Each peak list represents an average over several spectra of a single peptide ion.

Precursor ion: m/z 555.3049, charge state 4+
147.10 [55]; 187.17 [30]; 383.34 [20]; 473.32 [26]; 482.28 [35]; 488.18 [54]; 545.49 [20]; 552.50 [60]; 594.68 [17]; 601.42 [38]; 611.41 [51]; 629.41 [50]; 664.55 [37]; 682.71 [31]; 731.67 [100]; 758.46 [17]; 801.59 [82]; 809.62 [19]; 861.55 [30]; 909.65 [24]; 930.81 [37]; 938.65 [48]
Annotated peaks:
- y(1), 147.10
- y(4), 473.32
- y(5), 601.42
- y(7), 801.59
- y(8), 938.65
- y(12)(2+), 682.71
- y(13)(2+), 731.67
- y(13)(3+), 488.18
- b(6), 629.41
- b(15)(2+), 809.62
- b(17)(2+), 930.81
- y(10)-H2O(3+) or y(10)-NH3(3+), 383.34
Best candidate: HAFESGKPEALLHSLQNIVK
Probability: 90%
Next best: nothing close
Mods: none | Elemental formula: C100H160N28O29 | Order not shown by the fragments: H1-G6, E9-L12, S14-L15, I18-V19

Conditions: Species sampled: Zea mays. Ions fragmented via HCD. MS2 resolution: low (0.5 m/z tolerance).